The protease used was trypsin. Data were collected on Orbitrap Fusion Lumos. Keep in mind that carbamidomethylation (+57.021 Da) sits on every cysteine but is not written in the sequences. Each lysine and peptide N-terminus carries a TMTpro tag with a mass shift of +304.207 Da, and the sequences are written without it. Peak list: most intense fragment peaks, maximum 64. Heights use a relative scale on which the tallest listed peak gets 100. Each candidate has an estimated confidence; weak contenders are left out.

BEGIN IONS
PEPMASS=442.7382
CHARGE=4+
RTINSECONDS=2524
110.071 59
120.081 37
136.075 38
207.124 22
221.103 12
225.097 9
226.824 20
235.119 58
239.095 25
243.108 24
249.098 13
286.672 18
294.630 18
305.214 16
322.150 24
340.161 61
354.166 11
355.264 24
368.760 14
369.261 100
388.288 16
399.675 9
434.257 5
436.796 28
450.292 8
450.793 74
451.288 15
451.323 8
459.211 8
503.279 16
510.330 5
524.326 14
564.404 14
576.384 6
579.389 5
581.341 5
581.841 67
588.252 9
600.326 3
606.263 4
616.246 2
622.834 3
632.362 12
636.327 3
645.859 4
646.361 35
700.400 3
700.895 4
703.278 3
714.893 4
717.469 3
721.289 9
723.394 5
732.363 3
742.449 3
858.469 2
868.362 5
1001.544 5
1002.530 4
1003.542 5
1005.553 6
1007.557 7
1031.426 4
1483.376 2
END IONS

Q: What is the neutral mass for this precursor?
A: It is 1766.924 Da, since (m/z − 1.00728) × 4 gives that value.

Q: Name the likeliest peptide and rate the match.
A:
1. KYFDEHPHS (0.99)

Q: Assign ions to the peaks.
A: 243.11 y2, 340.16 y3, 606.26 y5, 721.29 y6, 868.36 y7, 1031.43 y8, 369.26 b1(2+), 450.79 b2(2+), 524.33 b3(2+), 581.84 b4(2+), 646.36 b5(2+), 714.89 b6(2+), 225.10 y2-H2O, 322.15 y3-H2O, 459.21 y4-H2O, 588.25 y5-H2O, 294.63 y5-H2O(2+), 703.28 y6-H2O, 207.12 int(HP-CO), 235.12 int(HP), 110.07 immonium H, 120.08 immonium F, 136.08 immonium Y, 305.21 tag ion

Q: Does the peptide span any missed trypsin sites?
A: Missed cleavage count: 1; located after K1.

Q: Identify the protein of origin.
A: Riboflavin biosynthesis protein (ribC, Q6MMW6), residues 306 to 314.

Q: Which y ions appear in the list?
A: y2, y3, y5, y6, y7 and y8.